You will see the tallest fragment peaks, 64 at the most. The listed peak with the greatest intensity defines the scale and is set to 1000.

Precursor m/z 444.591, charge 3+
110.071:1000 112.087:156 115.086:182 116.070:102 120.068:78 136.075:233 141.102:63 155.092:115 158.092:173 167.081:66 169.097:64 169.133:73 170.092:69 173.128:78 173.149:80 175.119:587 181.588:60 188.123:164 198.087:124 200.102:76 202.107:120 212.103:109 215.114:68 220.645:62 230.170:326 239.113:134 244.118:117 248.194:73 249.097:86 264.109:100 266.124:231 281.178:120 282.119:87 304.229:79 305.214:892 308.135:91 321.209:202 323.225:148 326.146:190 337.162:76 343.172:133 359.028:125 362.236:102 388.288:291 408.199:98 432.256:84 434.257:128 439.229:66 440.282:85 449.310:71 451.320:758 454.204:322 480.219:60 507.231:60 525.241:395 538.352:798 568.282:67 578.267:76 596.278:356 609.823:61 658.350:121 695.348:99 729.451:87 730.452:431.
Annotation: 451.320 y1 +K(tmtpro), 538.352 y2 +S, 326.146 b3 +STH, 454.204 b4 +Q, 525.241 b5 +A, 596.278 b6 +A, 695.348 b7 +V, 308.135 b3-H2O, 507.231 b5-H2O, 578.267 b6-H2O, 568.282 a6, 337.162 internal HQA, 408.199 internal HQAA, 110.071 imm H, 305.214 intact tag
Proposed sequence: STHQAAVVSK(tmtpro) (very strong, 99%)
Chemical formula: C51[13C]7H99N15[15N]2O18 | Share of listed intensity explained: 45% | Bonds covered: 7 of 9 | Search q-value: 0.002 | From protein: Caldesmon 1 (Cald1, E9QA15) | Location: 640-649 | Organism: Mus musculus | Measured neutral mass: 1330.751 Da | Residues the ladder does not order: S1-H3

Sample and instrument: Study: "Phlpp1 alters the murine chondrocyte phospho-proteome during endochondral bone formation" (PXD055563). Taxonomy: Mus musculus. Experimental condition: material: chondrocytes; extract: total protein (unenriched); fraction: 05. The protease here was trypsin. MS used: Orbitrap Fusion Lumos.